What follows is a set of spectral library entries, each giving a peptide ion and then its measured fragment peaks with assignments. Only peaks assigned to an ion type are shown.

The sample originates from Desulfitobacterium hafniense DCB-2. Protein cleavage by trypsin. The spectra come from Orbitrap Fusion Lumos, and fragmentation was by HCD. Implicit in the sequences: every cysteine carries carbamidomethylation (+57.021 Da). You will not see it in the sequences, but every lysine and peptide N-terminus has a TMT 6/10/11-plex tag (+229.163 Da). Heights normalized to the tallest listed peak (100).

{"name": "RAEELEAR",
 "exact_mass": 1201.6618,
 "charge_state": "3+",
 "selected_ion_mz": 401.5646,
 "x": [102.056,112.088,157.110,158.094,173.093,175.120,193.641,201.088,215.141,229.131,230.172,243.136,246.158,293.682,330.132,357.191,358.204,375.202,414.746,440.286,479.268,488.286,569.329,586.355,599.319,617.330,687.405,698.373,715.399,728.364,746.373,811.458,817.411,828.483],
 "rel": [39.2,13.8,4.9,31.7,5.0,69.1,15.8,9.5,12.1,19.5,19.7,9.5,100.0,21.0,4.5,12.2,64.9,43.7,18.0,35.0,25.4,26.3,35.4,5.3,9.7,16.5,4.5,22.5,12.3,4.6,7.0,4.1,14.8,5.6],
 "label": ["immonium E","immonium R-NH3","y(1)-H2O","y(1)-NH3","int AE-CO","y(1)","b(1)(2+)","int AE","int EL-CO","y(2)-NH3","intact tag","int EL","y(2)","b(3)(2+)","int AEE","y(3)-H2O","b(4)(2+)","y(3)","b(5)(2+)","b(2)-NH3","b(6)(2+)","y(4)","b(3)-NH3","b(3)","y(5)-H2O","y(5)","a(4)","b(4)-NH3","b(4)","y(6)-H2O","y(6)","b(5)-NH3","y(7)","b(5)"]}
Conf.: near certain, 99%

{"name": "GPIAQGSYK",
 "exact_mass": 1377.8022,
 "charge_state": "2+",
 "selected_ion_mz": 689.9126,
 "x": [136.077,183.151,200.104,211.146,230.172,259.199,282.183,287.194,356.253,376.279,384.248,410.243,469.338,497.333,539.344,540.375,568.370,626.376,665.388,668.435,681.402,683.398,696.430,753.452,793.447,794.431,811.458,812.488,822.474,840.484,882.495,975.553,995.579,1003.548,1092.633],
 "rel": [3.7,23.3,2.9,6.8,100.0,16.9,5.4,40.8,1.8,27.1,13.5,3.2,59.5,40.8,18.6,14.8,36.7,13.6,1.8,10.2,1.7,36.2,21.5,12.3,4.4,11.3,18.8,10.0,2.9,12.6,31.0,6.2,3.8,4.6,11.7],
 "label": ["immonium Y","int PI-CO","int AQ","int PI","intact tag","a(1)","int PIA","b(1)","a(2)","y(1)","b(2)","int PIAQ","a(3)","b(3)","y(2)","a(4)","b(4)","y(3)","y(4)-H2O","a(5)","p-NH3(2+)","y(4)","b(5)","b(6)","y(5)-H2O","y(5)-NH3","y(5)","a(7)","b(7)-H2O","b(7)","y(6)","a(8)","y(7)","b(8)","y(8)"]}
Conf.: near certain, 99%

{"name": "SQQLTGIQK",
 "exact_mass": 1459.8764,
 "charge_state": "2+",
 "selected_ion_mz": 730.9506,
 "x": [101.071,230.171,257.126,272.162,289.209,317.204,376.278,400.222,417.269,427.253,445.264,486.327,487.312,504.338,545.328,573.323,617.423,658.413,674.444,686.408,721.945,722.438,759.461,769.445,775.493,787.456,816.483,826.468,827.453,844.478,888.578,929.568,957.562,999.611,1016.637,1085.622,1127.669,1144.696],
 "rel": [3.1,100.0,4.2,2.1,13.8,29.2,31.4,2.5,14.8,5.1,36.4,4.1,7.5,35.2,29.9,63.3,9.8,16.7,29.9,33.9,3.8,7.4,6.0,4.3,35.6,24.2,3.1,8.0,4.0,43.4,16.0,15.1,20.3,5.0,7.2,11.1,3.4,3.9],
 "label": ["immonium Q","intact tag","int QQ","int LTG","a(1)","b(1)","y(1)","int QLTG","a(2)","b(2)-H2O","b(2)","y(2)-H2O","y(2)-NH3","y(2)","a(3)","b(3)","y(3)","a(4)","y(4)","b(4)","p-H2O(2+)","p-NH3(2+)","a(5)","b(5)-H2O","y(5)","b(5)","a(6)","b(6)-H2O","b(6)-NH3","b(6)","y(6)","a(7)","b(7)","y(7)-NH3","y(7)","b(8)","y(8)-NH3","y(8)"]}
Conf.: near certain, 99%

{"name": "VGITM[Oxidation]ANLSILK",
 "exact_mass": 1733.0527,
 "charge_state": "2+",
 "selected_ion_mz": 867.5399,
 "x": [230.172,301.246,329.241,376.279,386.263,471.353,489.364,499.348,600.397,602.449,683.436,689.481,754.471,802.564,835.540,916.607,981.599,987.646,1068.630,1070.683,1171.736,1181.723,1294.797,1341.837],
 "rel": [96.1,43.3,27.1,35.3,28.2,33.0,34.1,32.9,23.2,11.8,13.5,18.3,10.0,13.1,100.0,12.9,19.0,12.7,14.1,15.7,16.4,7.4,7.9,17.4],
 "label": ["intact tag","a(1)","b(1)","y(1)","b(2)","a(3)","y(2)","b(3)","b(4)","y(3)","b(5)-CH4SO","y(4)","b(6)-CH4SO","y(5)","p-CH4SO(2+)","y(6)","b(8)-CH4SO","y(7)","b(9)-CH4SO","y(8)-CH4SO","y(9)-CH4SO","b(10)-CH4SO","b(11)-CH4SO","y(11)-CH4SO"]}
Conf.: near certain, 99%

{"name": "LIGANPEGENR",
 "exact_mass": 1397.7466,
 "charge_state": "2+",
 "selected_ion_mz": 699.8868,
 "x": [112.088,158.094,175.121,187.073,199.110,212.105,227.105,230.173,272.138,284.127,289.165,315.263,343.258,356.197,413.171,428.348,456.344,458.204,475.231,513.366,527.215,556.408,584.404,684.302,690.883,691.376,798.346,815.373,886.411,896.550,924.545,926.407,943.433,981.567,1039.491,1056.518,1110.611],
 "rel": [3.3,7.4,26.2,3.8,6.0,4.6,11.5,100.0,22.3,9.1,44.9,44.6,74.2,3.9,9.6,9.1,28.8,9.1,48.2,29.1,6.8,11.2,31.6,18.1,3.5,8.5,11.1,8.4,8.4,5.1,10.9,3.7,44.1,4.6,3.6,46.9,6.4],
 "label": ["immonium R-NH3","y(1)-NH3","y(1)","int EG","int PE-CO","int NP","int PE","intact tag","y(2)-NH3","int PEG","y(2)","a(1)","b(1)","int IGAN","int PEGE","a(2)","b(2)","y(4)-NH3","y(4)","b(3)","int PEGEN","a(4)","b(4)","y(6)-NH3","p-H2O(2+)","p-NH3(2+)","y(7)-NH3","y(7)","y(8)","a(7)","b(7)","y(9)-NH3","y(9)","b(8)","y(10)-NH3","y(10)","b(9)"]}
Conf.: near certain, 99%

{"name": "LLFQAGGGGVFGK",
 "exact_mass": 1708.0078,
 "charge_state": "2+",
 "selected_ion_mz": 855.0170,
 "x": [120.081,230.172,315.261,343.257,428.346,433.302,456.342,580.371,603.411,859.530,978.555],
 "rel": [15.3,100.0,36.7,57.8,20.7,23.3,49.1,35.4,56.5,17.0,38.2],
 "label": ["immonium F","intact tag","a(1)","b(1)","a(2)","y(2)","b(2)","y(3)","b(3)","b(6)","y(9)"]}
Conf.: near certain, 99%